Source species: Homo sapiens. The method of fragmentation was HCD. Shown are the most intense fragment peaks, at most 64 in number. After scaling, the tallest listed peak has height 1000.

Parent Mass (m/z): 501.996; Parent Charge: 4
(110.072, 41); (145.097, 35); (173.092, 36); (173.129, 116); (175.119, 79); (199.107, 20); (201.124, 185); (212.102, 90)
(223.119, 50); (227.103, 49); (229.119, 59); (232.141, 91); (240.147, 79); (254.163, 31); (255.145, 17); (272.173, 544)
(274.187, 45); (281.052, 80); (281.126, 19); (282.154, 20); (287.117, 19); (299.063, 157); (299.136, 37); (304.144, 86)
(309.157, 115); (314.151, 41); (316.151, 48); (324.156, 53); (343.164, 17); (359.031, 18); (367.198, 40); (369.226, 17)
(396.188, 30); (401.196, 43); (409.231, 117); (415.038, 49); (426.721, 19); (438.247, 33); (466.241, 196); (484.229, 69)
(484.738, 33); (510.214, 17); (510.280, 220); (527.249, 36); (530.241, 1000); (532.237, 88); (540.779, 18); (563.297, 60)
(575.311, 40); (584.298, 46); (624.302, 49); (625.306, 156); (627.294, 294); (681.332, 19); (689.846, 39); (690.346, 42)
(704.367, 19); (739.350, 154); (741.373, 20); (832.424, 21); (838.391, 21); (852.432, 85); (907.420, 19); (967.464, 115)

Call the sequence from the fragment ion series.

Precursor m/z = 501.996, charge = 4+, neutral mass = 2003.955 Da.

y ions in order from the C-terminus, measured from water plus a proton (19.018):
y1 175.119: +156.101 = R
y2 272.173: +97.054 = P
y3 409.231: +137.058 = H
y4 510.280: +101.049 = T
y5 625.306: +115.026 = D
y6 739.350: +114.044 = N
y7 852.432: +113.082 = L/I
y8 967.464: +115.032 = D
Gap from the last y ion to MH+: 1037.50 = a gap, left open

From a start of one proton (1.007), the b ions read from the N-terminal end:
b2 304.144: +303.137 = maybe M(+15.99) + R; order not shown
b3 401.196: +97.052 = P
b4 530.241: +129.045 = E
b5 627.294: +97.053 = P
b7 838.391: +211.097 = maybe N + P; order not shown

Across the two ladders, b 838.391 to the complement of y 967.464: 200.11 = maybe L/I + S, or T + V; order not shown

These steps get as far as {303.137}PEP{211.097}{200.11}DLNDTHPR, leaving the gaps open. L = Leu or Ile.

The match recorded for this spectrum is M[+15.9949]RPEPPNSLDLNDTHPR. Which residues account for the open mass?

- M[+15.9949]R: calculated 303.137, observed 303.137
- PN: calculated 211.096, observed 211.097
- SL: calculated 200.116, observed 200.11
Peptide mass: 2003.948 Da (calculated).

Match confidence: near certain
Peak labels: imm(H) 110.072, internal SL-CO 173.129, y1 175.119, internal PE-CO 199.107, internal SL 201.124, internal PN 212.102, internal PE 227.103, internal LD 229.119, b2-CH4SO 240.147, y2-H2O 254.163, y2-NH3 255.145, y2 272.173, internal PNS-H2O 281.126, b2-NH3 287.117, internal PNS 299.136, b2 304.144, internal PPN 309.157, b5(2+) 314.151, internal SLD 316.151, internal PEP 324.156, internal DLN 343.164, internal PPNS 396.188, b3 401.196, y3 409.231, y7(2+) 426.721, b4-CH4SO 466.241, y8(2+) 484.229, y4 510.280, internal PNSLD 527.249, b4 530.241, y9(2+) 540.779, b5-CH4SO 563.297, y10(2+) 584.298, internal PPNSLD 624.302, y5 625.306, b5 627.294, y12-NH3(2+) 681.332, y12(2+) 689.846, y12(2+) M+1 690.346, y6 739.350, b7 838.391, y7 852.432, b8-H2O 907.420, y8 967.464